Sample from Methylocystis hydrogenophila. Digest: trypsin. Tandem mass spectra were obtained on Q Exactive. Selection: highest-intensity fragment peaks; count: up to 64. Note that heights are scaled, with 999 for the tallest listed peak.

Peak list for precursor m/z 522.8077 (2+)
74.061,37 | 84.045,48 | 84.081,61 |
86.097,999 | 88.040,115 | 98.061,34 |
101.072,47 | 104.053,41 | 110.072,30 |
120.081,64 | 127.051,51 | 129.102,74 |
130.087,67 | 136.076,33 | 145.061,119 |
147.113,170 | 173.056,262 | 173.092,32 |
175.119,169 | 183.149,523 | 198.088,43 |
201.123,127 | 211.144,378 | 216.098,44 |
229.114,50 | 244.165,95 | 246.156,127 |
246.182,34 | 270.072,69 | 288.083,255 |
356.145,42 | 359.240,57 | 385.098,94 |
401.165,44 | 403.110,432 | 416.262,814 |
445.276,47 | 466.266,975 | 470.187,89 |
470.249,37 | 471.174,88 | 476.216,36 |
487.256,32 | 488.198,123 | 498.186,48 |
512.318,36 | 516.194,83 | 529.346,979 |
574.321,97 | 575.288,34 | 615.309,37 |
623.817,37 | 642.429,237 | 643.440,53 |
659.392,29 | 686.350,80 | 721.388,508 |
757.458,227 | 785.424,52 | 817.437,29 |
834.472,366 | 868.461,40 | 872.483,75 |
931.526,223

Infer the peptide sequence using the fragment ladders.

With m/z 522.8077 and charge 2+, the precursor has a neutral mass of 1043.601 Da.

y series read C-terminus first; origin at water plus a proton (19.018):
y1 147.113: +128.095 = K
y2 246.182: +99.069 = V
y4 445.276: +199.094 = tentatively A + Q, order unknown
y5 574.321: +129.045 = E
y6 721.388: +147.067 = F
y7 834.472: +113.084 = L/I
y8 931.526: +97.054 = P
The whole peptide (MH+) lies 113.08 above the last y ion, matching L/I

What the steps support is LPLFE[199.094]VK; they leave the rest open. I and L are not distinguished.

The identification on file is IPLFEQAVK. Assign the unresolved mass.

QA weighs 199.096, for the gap of 199.094.
Whole peptide: calculated 1043.602 Da, measured 1043.601.

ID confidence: 99%
Fragment assignments:
  84.045 imm(E-18)
  84.081 imm(K-17)
  86.097 imm(L/I)
  101.072 imm(Q)
  120.081 imm(F)
  129.102 y(1)-18
  130.087 y(1)-17
  147.113 y(1)
  183.149 a(2)
  211.144 b(2)
  246.182 y(2)
  445.276 y(4)
  466.266 y(8)^2+
  476.216 internal-FEQA
  487.256 internal-PLFE
  574.321 y(5)
  615.309 internal-PLFEQ
  686.350 internal-PLFEQA
  721.388 y(6)
  834.472 y(7)
  931.526 y(8)